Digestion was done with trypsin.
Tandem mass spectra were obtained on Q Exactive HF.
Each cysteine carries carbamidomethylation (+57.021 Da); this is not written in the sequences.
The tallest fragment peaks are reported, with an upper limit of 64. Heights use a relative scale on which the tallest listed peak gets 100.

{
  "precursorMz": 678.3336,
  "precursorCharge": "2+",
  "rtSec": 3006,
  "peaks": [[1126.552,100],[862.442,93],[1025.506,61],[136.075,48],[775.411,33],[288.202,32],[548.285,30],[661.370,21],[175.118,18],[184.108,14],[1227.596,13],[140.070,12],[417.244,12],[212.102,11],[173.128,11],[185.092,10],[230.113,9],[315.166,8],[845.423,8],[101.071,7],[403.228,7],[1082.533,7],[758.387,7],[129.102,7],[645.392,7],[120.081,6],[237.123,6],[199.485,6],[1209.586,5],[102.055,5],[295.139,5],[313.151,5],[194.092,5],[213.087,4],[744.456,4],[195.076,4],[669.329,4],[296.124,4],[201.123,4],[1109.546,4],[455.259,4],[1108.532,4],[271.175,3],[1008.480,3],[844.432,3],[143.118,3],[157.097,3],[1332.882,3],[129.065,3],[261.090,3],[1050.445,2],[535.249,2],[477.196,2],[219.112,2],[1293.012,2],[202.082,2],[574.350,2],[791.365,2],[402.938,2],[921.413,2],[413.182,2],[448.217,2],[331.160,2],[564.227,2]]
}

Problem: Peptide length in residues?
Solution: Residues: 11.

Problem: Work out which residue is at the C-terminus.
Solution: R (arginine).

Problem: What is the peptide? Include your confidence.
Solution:
1) QTTYSNIMELR	very strong

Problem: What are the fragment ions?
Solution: y(9)+ 1126.552, y(7)+ 862.442, y(8)+ 1025.506, Y immonium 136.075, y(6)+ 775.411, y(2)+ 288.202, y(4)+ 548.285, y(5)+ 661.370, y(1)+ 175.118, y(10)+ 1227.596, y(3)+ 417.244, b(2)-H2O+ 212.102, b(2)+ 230.113, int. SNI 315.166, y(7)-NH3+ 845.423, a(1)+ 101.071, y(6)-NH3+ 758.387, y(10)-H2O+ 1209.586, E immonium 102.055, b(3)-H2O+ 313.151, b(2)-NH3+ 213.087, p-H2O++ 669.329, y(9)-H2O+ isotope 1109.546, y(9)-H2O+ 1108.532, y(2)-NH3+ 271.175, y(8)-NH3+ 1008.480, y(7)-H2O+ 844.432, int. ME 261.090, b(9)-H2O+ 1050.445, b(4)-NH3+ 477.196, int. SN 202.082, b(8)-H2O+ 921.413, b(3)+ 331.160, b(5)-NH3+ 564.227

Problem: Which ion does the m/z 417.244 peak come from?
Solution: The signal at m/z 417.244 is annotated y(3)+: the last 3 residues (ELR), charge 1+.

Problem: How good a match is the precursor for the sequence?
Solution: The theoretical m/z is 678.3348, which gives an error of -1.8 ppm.

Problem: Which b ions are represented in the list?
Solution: b2 and b3.